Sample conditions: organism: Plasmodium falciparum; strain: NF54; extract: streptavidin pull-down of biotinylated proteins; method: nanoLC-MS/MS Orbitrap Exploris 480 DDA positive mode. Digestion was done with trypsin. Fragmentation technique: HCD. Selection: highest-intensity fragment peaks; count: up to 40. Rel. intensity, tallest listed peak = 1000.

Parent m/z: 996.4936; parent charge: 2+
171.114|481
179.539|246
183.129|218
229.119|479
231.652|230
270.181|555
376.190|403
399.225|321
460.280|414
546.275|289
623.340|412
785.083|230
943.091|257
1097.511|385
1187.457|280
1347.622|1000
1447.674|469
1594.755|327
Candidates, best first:
* GIVEFVSYDDMLYAIEK [good, 90%]
Modifications: none; Chemical formula: C92H138N18O29S; Theoretical neutral mass: 1990.9598 Da; Error: +6.5 ppm; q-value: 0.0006
Fragment matches: b2 171.114; int. VE 229.119; b3 270.181; int. VEF 376.190; b4 399.225; y4 460.280; y5 623.340; y9 1097.511; y11 1347.622